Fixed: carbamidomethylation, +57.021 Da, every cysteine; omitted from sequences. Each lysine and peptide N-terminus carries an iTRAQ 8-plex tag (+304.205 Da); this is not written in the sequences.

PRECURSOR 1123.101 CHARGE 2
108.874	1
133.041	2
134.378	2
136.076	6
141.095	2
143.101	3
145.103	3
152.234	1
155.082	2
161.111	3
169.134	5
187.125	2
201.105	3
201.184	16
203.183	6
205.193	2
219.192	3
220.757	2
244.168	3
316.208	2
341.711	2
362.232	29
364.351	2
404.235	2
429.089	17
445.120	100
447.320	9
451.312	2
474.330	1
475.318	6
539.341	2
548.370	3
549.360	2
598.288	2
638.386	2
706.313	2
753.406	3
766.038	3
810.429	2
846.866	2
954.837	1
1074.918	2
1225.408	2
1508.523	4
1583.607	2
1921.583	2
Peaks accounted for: no assignments
Peptide candidates: unknown
Observed mass: 2244.187 Da

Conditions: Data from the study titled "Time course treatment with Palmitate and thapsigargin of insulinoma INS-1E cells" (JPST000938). The origin of the sample is Rattus rattus. Sample conditions: material: INS-1E insulinoma cells; strain: INS-1E. The sample was digested using trypsin. Which instrument and fragmentation? LTQ Orbitrap Velos and HCD.